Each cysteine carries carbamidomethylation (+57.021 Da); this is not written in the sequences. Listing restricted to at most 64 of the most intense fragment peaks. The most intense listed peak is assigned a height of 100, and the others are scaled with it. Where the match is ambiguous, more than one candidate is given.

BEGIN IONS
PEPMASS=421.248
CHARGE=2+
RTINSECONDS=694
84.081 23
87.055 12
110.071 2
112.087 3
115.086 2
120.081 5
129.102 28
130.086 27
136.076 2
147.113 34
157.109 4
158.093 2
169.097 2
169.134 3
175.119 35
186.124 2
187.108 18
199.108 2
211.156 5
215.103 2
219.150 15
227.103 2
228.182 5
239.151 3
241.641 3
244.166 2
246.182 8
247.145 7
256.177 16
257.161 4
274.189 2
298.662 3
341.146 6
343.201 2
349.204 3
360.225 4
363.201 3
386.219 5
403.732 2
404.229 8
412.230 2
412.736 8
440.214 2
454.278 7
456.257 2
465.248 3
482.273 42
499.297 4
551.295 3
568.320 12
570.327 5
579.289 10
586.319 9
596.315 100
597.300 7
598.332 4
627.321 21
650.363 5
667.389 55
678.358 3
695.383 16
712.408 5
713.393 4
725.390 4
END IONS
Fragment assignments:
mz,ion
596.315,b(5)
667.389,a(6)
482.273,b(4)
147.113,y(1)
129.102,y(1)-H2O
130.086,y(1)-NH3
84.081,imm. K-NH3
256.177,b(2)
695.383,b(6)
568.320,a(5)
87.055,imm. N
579.289,b(5)-NH3
586.319,y(5)
412.736,parent-NH3++
246.182,y(2)
454.278,a(4)
341.146,int PEN
228.182,a(2)
360.225,y(3)
239.151,b(2)-NH3
465.248,b(4)-NH3
112.087,imm. R-NH3
678.358,b(6)-NH3
298.662,b(5)++
241.641,b(4)++
440.214,int VPEN
227.103,int PE
199.108,int PE-CO
343.201,y(6)++
Assignment: RVPENVK
Estimated probability: 99%
Other contenders: none found
Modifications: none; Elemental formula: C36H64N12O11; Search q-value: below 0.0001

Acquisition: The specimen is from Toxoplasma gondii ME49. The sample: strain: ME49; extract: in-gel tryptic digest. The sample was digested using trypsin. Instrument = Orbitrap Eclipse.